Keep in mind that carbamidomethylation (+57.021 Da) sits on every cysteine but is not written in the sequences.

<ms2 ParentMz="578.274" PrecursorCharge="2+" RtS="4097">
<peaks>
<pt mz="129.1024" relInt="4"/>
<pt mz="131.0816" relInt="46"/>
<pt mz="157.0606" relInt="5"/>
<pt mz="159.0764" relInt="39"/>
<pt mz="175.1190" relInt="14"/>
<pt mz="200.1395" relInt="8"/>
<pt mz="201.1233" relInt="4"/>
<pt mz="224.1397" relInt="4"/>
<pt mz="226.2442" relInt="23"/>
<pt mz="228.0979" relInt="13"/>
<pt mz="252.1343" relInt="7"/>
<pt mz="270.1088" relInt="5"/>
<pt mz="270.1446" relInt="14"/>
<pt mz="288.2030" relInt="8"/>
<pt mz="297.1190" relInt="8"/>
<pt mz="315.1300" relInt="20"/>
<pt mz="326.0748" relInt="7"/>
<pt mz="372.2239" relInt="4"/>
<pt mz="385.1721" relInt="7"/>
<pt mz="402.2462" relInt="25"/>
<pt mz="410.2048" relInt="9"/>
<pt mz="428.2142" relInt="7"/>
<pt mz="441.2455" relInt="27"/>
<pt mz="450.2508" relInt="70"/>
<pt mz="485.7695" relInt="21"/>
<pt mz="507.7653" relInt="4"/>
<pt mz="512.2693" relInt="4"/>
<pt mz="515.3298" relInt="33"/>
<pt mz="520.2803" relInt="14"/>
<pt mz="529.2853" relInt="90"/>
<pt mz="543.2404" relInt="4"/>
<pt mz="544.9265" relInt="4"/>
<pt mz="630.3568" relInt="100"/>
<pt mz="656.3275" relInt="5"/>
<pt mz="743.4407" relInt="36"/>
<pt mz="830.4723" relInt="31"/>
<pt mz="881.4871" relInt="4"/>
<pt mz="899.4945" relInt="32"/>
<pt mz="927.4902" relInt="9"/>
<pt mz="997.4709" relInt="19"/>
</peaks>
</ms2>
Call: SAS[Phospho]SLDLNLR, probability 99%
PTMs: phosphorylation on S3
Explained intensity: 80%
Bonds covered: 8 of 9
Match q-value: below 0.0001
Stretches of unproven order: S1-A2
Peak annotations: 630.3568 = y5+ | 529.2853 = prec-H3PO4++ | 450.2508 = y8-H3PO4++ | 131.0816 = a2+ | 159.0764 = b2+ | 743.4407 = y6+ | 515.3298 = y4+ | 899.4945 = y8-H3PO4+ | 830.4723 = y7+ | 402.2462 = y3+ | 485.7695 = y9-H3PO4++ | 315.1300 = b4-H3PO4+ | 997.4709 = y8+ | 175.1190 = y1+ | 228.0979 = b3-H3PO4+ | 288.2030 = y2+ | 428.2142 = b5-H3PO4+ | 326.0748 = b3+ | 656.3275 = b7-H3PO4+ | 201.1233 = int SL | 372.2239 = y6++ | 543.2404 = b6-H3PO4+

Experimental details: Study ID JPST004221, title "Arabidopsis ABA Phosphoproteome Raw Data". The sample derives from Arabidopsis thaliana. Sample details: strain: Col-0; genotype: wild type; material: shoot; treatment: abscisic acid (ABA); dose: 50 µM; time: 90 min; extract: phosphopeptide enrichment (HAMMOC). The sample was digested using trypsin. Note that the data were acquired on Q Exactive with HCD fragmentation.